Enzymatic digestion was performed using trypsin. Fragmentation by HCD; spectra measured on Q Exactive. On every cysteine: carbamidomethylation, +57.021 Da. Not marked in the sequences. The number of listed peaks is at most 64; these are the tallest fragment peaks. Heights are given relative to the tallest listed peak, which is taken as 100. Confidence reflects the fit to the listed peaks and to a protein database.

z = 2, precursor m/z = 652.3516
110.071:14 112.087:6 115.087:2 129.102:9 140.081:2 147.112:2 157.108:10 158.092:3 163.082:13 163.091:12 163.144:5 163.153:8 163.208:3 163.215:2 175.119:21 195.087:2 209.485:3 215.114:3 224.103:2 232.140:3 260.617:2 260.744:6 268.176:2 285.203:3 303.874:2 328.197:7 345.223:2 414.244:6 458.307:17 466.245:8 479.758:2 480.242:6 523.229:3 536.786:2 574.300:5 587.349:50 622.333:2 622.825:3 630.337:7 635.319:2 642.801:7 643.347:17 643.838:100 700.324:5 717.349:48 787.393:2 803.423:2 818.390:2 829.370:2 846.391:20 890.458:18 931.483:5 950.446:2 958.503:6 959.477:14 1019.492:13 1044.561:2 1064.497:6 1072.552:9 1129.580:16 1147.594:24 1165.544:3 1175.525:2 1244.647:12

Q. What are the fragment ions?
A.
immonium R-NH3: 112.087
y1-H2O+: 157.108
y1-NH3+: 158.092
y1+: 175.119
y2-NH3+: 215.114
y2+: 232.140
b2-NH3+: 268.176
b2+: 285.203
y3-NH3+: 328.197
y3+: 345.223
b3+: 414.244
y4+: 458.307
b8++: 480.242
b9++: 536.786
y10++: 574.300
y5+: 587.349
parent-H2O++: 643.347
parent-NH3++: 643.838
b6-NH3+: 700.324
b6+: 717.349
y7+: 803.423
b7-NH3+: 829.370
b7+: 846.391
y8+: 890.458
a8+: 931.483
b8+: 959.477
y9+: 1019.492
a9+: 1044.561
b9+: 1072.552
b10+: 1129.580
y10+: 1147.594

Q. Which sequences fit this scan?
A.
1. RKESTDEILGR 99%